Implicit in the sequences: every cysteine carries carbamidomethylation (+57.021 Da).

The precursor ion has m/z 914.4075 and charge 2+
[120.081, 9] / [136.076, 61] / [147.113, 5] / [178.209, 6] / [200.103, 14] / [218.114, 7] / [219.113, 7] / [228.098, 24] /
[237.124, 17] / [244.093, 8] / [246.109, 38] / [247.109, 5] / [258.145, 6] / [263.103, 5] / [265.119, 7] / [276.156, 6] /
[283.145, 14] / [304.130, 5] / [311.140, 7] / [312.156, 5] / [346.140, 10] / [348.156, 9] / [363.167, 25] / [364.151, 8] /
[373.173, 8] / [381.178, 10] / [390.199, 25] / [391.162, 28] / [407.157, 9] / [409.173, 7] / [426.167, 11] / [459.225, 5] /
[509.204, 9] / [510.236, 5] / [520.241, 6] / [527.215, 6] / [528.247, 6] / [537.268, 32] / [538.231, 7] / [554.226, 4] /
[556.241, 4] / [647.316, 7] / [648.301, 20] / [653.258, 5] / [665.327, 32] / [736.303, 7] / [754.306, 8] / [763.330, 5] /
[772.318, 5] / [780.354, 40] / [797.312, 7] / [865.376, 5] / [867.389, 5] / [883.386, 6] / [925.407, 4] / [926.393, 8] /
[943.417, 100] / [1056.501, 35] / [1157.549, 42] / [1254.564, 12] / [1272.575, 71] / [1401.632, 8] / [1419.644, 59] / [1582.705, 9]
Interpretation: SGTYFDTIYN(deam)QFNEK
Certainty: 98%
PTMs: deamidation on N10; Monoisotopic mass: 1826.7999 Da; Error: +0.3 ppm; Neutral mass: 1826.800 Da
Peak assignments: y1 at 147.113, y2 at 276.156, y3 at 390.199, y4 at 537.268, y5 at 665.327, y6 at 780.354, y7 at 943.417, y8 at 1056.501, y9 at 1157.549, y10 at 1272.575, y11 at 1419.644, y12 at 1582.705, b3 at 246.109, b4 at 409.173, b5 at 556.241, b7 at 772.318, y2-H2O at 258.145, y3-NH3 at 373.173, y4-NH3 at 520.241, y5-H2O at 647.316, y5-NH3 at 648.301, y6-NH3 at 763.330, y7-H2O at 925.407, y7-NH3 at 926.393, y10-H2O at 1254.564, y11-H2O at 1401.632, b3-H2O at 228.098, b4-H2O at 391.162, b5-H2O at 538.231, b6-H2O at 653.258, b7-H2O at 754.306, b8-H2O at 867.389, a3 at 218.114, a4 at 381.178, a5 at 528.247, TY-CO internal at 237.124, N(deam)Q internal at 244.093, TY-H2O internal at 247.109, FD internal at 263.103, TY internal at 265.119, YF-CO internal at 283.145, YF internal at 311.140, FDT-H2O internal at 346.140, FDT internal at 364.151, YN(deam)Q internal at 407.157, YFD internal at 426.167, TYFD internal at 527.215, YN(deam)QF internal at 554.226, immonium F at 120.081, immonium Y at 136.076

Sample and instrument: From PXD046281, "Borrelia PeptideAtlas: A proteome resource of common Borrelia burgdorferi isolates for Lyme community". Species of origin: Borreliella burgdorferi. Experimental condition: run type: fraction series; strain: B31-5A4; extract: total proteome, high pH reversed-phase fractionation; fraction: fraction 1.